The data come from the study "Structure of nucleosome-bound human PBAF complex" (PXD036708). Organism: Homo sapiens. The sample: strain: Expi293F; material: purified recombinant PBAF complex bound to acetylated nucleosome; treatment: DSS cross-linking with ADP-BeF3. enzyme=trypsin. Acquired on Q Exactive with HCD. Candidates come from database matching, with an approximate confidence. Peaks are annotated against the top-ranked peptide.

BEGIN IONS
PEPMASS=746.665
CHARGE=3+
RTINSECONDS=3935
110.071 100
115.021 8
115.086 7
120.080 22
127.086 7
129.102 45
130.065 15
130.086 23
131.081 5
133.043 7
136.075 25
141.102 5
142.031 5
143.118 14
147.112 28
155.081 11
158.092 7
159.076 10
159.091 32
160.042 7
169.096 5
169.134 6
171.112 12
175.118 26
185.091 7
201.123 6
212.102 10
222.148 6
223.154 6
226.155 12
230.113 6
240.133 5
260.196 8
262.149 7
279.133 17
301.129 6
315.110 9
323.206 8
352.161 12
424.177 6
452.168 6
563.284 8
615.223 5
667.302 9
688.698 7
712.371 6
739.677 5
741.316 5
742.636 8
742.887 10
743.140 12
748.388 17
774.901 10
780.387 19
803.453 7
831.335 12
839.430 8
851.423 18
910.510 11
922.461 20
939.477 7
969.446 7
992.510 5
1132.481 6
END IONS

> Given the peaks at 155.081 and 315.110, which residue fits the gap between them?
The step is 160.029; cysteine (C) with carbamidomethylation has residue mass 160.031 and matches it.

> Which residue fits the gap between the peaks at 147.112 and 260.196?
The residue matching the gap of 113.084 is leucine or isoleucine (L/I), residue mass 113.084.

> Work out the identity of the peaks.
147.112: y1
260.196: y2
969.446: y7
155.081: b2
315.110: b3
452.168: b4
1132.481: b9
831.335: b13 2+
129.102: y1-H2O
130.086: y1-NH3
127.086: a2
424.177: a4
110.071: immonium H
120.080: immonium F
133.043: immonium C(cam)
136.075: immonium Y
159.091: immonium W

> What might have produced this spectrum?
PGC(cam)HYFEQLHYNDMWLK (confidence 99%)

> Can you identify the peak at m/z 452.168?
The peak at m/z 452.168 is the ion b4, which here means the first 4 residues (PGCH), charge 1+.